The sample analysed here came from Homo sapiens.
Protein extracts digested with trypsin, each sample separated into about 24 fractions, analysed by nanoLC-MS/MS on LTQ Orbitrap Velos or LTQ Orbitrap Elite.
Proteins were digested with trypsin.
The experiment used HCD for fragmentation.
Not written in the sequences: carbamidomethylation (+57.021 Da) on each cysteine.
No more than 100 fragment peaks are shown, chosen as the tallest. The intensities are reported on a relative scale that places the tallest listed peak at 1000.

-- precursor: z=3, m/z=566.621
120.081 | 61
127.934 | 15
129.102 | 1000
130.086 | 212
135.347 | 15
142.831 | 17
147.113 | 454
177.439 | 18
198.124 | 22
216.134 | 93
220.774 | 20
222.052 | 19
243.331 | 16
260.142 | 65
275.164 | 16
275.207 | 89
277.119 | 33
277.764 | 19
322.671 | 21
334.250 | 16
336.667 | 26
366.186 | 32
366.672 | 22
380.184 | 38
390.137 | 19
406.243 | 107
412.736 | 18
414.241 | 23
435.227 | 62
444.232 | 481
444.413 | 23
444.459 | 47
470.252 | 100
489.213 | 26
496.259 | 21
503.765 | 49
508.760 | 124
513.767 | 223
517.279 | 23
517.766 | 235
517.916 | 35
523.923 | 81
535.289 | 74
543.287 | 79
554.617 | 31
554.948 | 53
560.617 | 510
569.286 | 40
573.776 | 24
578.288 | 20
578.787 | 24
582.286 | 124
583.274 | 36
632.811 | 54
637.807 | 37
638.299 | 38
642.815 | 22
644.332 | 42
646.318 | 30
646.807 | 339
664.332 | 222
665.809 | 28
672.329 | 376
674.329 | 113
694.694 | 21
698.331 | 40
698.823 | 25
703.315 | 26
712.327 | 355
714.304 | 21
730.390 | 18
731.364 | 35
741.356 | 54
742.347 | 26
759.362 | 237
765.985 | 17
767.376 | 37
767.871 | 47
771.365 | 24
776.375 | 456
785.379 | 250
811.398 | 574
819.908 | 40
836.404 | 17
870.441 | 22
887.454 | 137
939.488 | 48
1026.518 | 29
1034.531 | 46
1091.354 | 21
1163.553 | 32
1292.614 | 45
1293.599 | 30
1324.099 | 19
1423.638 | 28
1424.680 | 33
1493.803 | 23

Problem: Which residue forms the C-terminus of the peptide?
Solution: Lysine, written K.

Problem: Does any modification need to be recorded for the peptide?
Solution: None to report.

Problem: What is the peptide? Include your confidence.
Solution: RKEEESKFEEMKK - 0.99

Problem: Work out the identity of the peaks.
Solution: 147.113 is y_1+ +K; 275.207 is y_2+ +K; 406.243 is y_3+ +M; 535.289 is y_4+ +E; 664.332 is y_5+ +E; 811.398 is y_6+ +F; 939.488 is y_7+ +K; 470.252 is y_7++; 1026.518 is y_8+ +S; 513.767 is y_8++; 578.288 is y_9++ +E; 642.815 is y_10++ +E; 414.241 is b_3+ +RKE; 543.287 is b_4+ +E; 672.329 is b_5+ +E; 336.667 is b_5++; 759.362 is b_6+ +S; 380.184 is b_6++; 887.454 is b_7+ +K; 444.232 is b_7++; 1034.531 is b_8+ +F; 517.766 is b_8++; 1163.553 is b_9+ +E; 582.286 is b_9++; 1292.614 is b_10+ +E; 646.807 is b_10++; 1423.638 is b_11+ +M; 712.327 is b_11++; 776.375 is b_12++ +K; 129.102 is y_1-H2O+; 130.086 is y_1-NH3+; 517.279 is y_4-H2O+; 646.318 is y_5-H2O+; 569.286 is y_9-H2O++; 698.331 is y_11-H2O++; 698.823 is y_11-NH3++; 741.356 is b_6-H2O+; 435.227 is b_7-H2O++; 508.760 is b_8-H2O++; 573.776 is b_9-NH3++; 637.807 is b_10-H2O++; 638.299 is b_10-NH3++; 703.315 is b_11-H2O++; 767.376 is b_12-H2O++; 644.332 is a_5+; 731.364 is a_6+; 560.617 is p-H2O+++; 198.124 is internal SK-H2O; 216.134 is internal SK; 260.142 is internal MK; 277.119 is internal FE; 120.081 is F immonium; 578.787 is y_9++ isotope; 767.871 is b_12-H2O++ isotope

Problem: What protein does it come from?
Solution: Nucleobindin-2 (NUCB2, P80303), residues 200 to 212.

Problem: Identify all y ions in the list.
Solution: y1, y2, y3, y4, y5, y6, y7, y8, y9 and y10.

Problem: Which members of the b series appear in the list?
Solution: b3, b4, b5, b6, b7, b8, b9, b10, b11 and b12.

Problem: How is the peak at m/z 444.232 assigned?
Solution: The peak at m/z 444.232 comes from b_7++, that is, the first 7 residues (RKEEESK), charge 2+.